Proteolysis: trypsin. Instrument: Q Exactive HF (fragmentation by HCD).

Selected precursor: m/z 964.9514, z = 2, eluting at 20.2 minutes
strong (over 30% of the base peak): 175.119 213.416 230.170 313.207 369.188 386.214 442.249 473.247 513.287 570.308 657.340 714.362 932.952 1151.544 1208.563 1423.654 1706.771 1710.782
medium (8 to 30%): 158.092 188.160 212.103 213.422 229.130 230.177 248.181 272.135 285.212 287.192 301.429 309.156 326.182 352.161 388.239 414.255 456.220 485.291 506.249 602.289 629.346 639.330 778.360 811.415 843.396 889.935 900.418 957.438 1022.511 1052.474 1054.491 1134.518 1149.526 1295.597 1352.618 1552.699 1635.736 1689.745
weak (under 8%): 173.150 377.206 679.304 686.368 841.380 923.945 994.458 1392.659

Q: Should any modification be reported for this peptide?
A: Yes. Modification list: a TMT 6/10/11-plex tag on the N-terminus and oxidation on M1.

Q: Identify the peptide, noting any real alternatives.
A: {"(+229.16)-M(+15.99)EAGSGPPGGPGSESPNR": "confident, 99%"}

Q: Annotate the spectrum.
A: 175.119: y1 +R | 386.214: y3 +PN | 473.247: y4 +S | 602.289: y5 +E | 843.396: y8 +PGS | 900.418: y9 +G | 957.438: y10 +G | 1054.491: y11 +P | 1151.544: y12 +P | 1208.563: y13 +G | 1295.597: y14 +S | 1352.618: y15 +G | 1423.654: y16 +A | 1552.699: y17 +E | 377.206: b1 +(+229.16)-M(+15.99) | 506.249: b2 +E | 778.360: b6 | 158.092: y1-NH3 | 272.135: y2-NH3 | 369.188: y3-NH3 | 456.220: y4-NH3 | 1134.518: y12-NH3 | 442.249: b2-CH4SO | 513.287: b3-CH4SO | 570.308: b4-CH4SO | 657.340: b5-CH4SO | 714.362: b6-CH4SO | 811.415: b7-CH4SO | 1022.511: b10-CH4SO | 1392.659: b14-CH4SO | 932.952: parent-CH4SO++ | 212.103: internal PGG | 309.156: internal GPPG | 230.170: whole tag

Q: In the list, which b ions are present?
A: b1, b2 and b6.